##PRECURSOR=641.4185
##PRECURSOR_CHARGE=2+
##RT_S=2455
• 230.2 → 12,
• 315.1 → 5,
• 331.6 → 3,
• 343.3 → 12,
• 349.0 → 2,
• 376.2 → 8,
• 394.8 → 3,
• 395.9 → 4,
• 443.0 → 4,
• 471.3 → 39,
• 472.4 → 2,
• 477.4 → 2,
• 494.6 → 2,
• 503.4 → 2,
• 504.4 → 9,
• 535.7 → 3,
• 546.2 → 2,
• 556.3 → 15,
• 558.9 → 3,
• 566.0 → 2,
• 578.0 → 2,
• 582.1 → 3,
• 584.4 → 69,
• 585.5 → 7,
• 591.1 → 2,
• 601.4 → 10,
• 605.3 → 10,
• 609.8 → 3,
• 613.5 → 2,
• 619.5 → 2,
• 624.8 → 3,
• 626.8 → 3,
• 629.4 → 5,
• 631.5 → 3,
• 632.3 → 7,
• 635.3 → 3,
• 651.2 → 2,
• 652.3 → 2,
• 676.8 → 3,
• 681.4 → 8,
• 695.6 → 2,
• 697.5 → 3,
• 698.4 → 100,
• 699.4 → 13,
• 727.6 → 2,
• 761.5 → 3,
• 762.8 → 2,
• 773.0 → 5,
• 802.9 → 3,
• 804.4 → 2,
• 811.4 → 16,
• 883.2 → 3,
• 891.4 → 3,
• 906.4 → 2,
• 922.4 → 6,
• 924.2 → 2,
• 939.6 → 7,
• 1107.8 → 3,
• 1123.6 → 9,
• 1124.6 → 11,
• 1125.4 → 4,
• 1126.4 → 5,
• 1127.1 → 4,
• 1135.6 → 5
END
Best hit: (tmt)-LQLPPGAK(tmt)
Confidence: confident, 99%
Chemical formula: C54[13C]8H106N12[15N]2O14; Intensity explained: 62%; Bond coverage: 6 of 7; Residues the ladder does not order: G6-A7
Peak identities: {"b_1": 343.3, "y_1": 376.2, "b_2": 471.3, "b_2 iso1": 472.4, "y_3": 504.4, "a_3": 556.3, "b_3": 584.4, "b_3 iso1": 585.5, "y_4": 601.4, "y_5": 698.4, "y_5 iso1": 699.4, "b_5-NH3": 761.5, "y_6": 811.4, "y_7": 939.6}

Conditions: The study's record names Homo sapiens and Mus musculus. Proteins were subjected to digestion with trypsin. Fragmentation mode: CID. Low-resolution MS/MS; allow 0.5 m/z on fragment masses.